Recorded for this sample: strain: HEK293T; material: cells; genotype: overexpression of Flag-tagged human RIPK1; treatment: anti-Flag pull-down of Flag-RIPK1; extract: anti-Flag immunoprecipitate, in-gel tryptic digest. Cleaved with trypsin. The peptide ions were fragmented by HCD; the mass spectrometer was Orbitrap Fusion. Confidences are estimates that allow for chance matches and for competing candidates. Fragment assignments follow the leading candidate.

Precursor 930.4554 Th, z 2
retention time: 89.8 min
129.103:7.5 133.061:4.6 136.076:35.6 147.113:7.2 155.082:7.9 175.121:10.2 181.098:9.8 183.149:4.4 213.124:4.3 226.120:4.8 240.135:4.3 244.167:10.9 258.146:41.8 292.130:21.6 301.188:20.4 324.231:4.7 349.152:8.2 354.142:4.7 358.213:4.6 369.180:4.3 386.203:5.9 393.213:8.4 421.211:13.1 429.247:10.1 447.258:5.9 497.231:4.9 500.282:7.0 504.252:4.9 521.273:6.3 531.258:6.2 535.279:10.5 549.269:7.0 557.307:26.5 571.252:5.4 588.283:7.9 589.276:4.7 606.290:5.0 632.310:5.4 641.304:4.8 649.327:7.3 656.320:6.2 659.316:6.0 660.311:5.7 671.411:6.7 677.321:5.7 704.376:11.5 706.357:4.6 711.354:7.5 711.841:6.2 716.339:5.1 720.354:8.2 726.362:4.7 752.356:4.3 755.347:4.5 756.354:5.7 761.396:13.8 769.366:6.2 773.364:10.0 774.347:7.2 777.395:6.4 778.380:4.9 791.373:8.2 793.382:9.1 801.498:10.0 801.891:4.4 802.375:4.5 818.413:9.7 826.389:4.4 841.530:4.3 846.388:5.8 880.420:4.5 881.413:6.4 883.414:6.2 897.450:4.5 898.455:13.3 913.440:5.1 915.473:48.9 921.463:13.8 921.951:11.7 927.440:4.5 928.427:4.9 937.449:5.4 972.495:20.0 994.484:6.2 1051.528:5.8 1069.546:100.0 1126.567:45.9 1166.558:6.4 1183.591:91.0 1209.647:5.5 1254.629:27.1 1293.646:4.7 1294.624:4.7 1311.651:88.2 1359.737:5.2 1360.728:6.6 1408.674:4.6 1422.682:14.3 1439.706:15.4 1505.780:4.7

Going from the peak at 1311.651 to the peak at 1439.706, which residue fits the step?
Subtraction gives 128.055, which matches the residue mass of glutamine (Q) (128.059).

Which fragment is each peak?
147.113 [y1], 244.167 [y2], 301.188 [y3], 429.247 [y4], 500.282 [y5], 557.307 [y6], 704.376 [y7], 761.396 [y8], 818.413 [y9], 915.473 [y10], 972.495 [y11], 1069.546 [y12], 535.279 [y12++], 1126.567 [y13], 1183.591 [y14], 1254.629 [y15], 1311.651 [y16], 1439.706 [y17], 720.354 [y17++], 801.891 [y18++], 258.146 [b3], 421.211 [b4], 549.269 [b5], 606.290 [b6], 791.373 [b9], 129.103 [y1-H2O], 1166.558 [y14-NH3], 1294.624 [y16-NH3], 1422.682 [y17-NH3], 711.841 [y17-NH3++], 793.382 [y18-NH3++], 240.135 [b3-H2O], 531.258 [b5-H2O], 588.283 [b6-H2O], 659.316 [b7-H2O], 716.339 [b8-H2O], 773.364 [b9-H2O], 774.347 [b9-NH3], 927.440 [b11-H2O], 928.427 [b11-NH3], 393.213 [a4], 521.273 [a5], 921.951 [precursor-NH3++], 155.082 [internal-GP], 292.130 [internal-YQ], 349.152 [internal-YQG], 136.076 [immonium Y]

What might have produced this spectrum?
#1 SGLYQGAGGPGPGGFGAQGPK (secure)

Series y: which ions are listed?
y1, y2, y3, y4, y5, y6, y7, y8, y9, y10, y11, y12, y13, y14, y15, y16, y17 and y18.

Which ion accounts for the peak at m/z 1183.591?
Assignment for m/z 1183.591: y14, i.e. the last 14 residues (GGPGPGGFGAQGPK), charge 1+.

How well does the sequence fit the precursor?
Compared with the calculated m/z (930.4554), the error amounts to 0.0 ppm.

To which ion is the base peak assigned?
m/z: 1069.546 | Ion: y12 | Description: the last 12 residues (PGPGGFGAQGPK), charge 1+